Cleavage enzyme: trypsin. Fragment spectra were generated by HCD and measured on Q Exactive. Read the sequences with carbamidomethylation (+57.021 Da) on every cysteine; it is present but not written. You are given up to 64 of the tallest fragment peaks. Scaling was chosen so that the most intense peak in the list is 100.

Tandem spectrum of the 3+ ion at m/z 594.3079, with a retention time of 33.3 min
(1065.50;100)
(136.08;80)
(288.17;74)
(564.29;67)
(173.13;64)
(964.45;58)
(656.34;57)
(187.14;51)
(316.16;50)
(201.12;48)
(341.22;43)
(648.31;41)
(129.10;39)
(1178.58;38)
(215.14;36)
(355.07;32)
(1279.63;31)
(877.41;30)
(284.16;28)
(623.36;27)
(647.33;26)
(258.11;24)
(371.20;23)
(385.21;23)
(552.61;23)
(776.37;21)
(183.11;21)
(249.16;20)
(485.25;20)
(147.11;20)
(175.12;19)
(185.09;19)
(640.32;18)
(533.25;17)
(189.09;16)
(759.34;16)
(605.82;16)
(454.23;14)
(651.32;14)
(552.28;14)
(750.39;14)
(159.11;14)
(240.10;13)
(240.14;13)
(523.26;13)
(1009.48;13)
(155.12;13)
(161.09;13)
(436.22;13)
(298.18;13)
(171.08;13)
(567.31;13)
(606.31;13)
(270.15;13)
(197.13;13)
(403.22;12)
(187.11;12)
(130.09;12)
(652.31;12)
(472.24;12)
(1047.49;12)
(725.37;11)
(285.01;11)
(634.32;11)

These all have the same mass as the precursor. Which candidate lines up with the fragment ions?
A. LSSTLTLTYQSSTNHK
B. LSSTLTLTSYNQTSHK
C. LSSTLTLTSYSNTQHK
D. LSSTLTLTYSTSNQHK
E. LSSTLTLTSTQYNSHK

E

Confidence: confident, 99%
Matched peaks: 129.10 -> y1-H2O; 130.09 -> y1-NH3; 136.08 -> imm. Y; 147.11 -> y1; 161.09 -> ST-CO internal; 171.08 -> ST-H2O internal; 173.13 -> a2; 183.11 -> b2-H2O; 187.14 -> TL-CO internal; 189.09 -> ST internal; 197.13 -> TL-H2O internal; 201.12 -> b2; 215.14 -> TL internal; 270.15 -> b3-H2O; 403.22 -> STLT internal; 485.25 -> y4; 533.25 -> y9++; 640.32 -> y11++; 648.31 -> y5; 759.34 -> y6-NH3; 776.37 -> y6; 877.41 -> y7; 964.45 -> y8; 1047.49 -> y9-H2O; 1065.50 -> y9; 1178.58 -> y10; 1279.63 -> y11